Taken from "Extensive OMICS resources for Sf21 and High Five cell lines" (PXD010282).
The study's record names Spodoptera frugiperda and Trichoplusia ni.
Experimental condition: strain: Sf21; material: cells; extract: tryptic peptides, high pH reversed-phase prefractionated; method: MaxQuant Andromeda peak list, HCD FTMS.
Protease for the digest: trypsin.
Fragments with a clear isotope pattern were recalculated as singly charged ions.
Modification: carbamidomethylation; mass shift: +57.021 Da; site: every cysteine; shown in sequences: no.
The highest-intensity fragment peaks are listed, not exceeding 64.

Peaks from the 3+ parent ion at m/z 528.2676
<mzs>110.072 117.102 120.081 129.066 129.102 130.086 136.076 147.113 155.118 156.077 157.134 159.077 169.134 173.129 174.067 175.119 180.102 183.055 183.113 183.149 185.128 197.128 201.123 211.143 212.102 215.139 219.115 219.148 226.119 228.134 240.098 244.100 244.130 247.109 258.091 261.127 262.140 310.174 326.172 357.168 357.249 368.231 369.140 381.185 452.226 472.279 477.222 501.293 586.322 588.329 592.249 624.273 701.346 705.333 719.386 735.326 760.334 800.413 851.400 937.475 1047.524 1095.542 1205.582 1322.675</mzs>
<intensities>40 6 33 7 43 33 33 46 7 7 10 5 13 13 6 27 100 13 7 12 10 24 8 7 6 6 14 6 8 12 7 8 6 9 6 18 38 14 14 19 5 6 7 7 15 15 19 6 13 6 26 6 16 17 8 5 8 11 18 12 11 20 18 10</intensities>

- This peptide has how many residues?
  Residues: 14.

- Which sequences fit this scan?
  LM[Oxidation]VQTGHVDNPIDK 99%

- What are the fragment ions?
  y1: 147.11
y2: 262.14
y4: 472.28
y5: 586.32
y6: 701.35
y7: 800.41
y8: 937.48
y10: 1095.54
y12: 1322.68
b2: 261.13
y1-H2O: 129.10
y1-NH3: 130.09
y2-H2O: 244.13
y11-H2O: 1205.58
b2-CH4SO: 197.13
b7-CH4SO: 719.39
b10-CH4SO: 1047.52
int. PID: 326.17
H immonium: 110.07

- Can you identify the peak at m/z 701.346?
  The ion observed at m/z 701.346 is y6. It represents the last 6 residues (DNPIDK), charge 1+.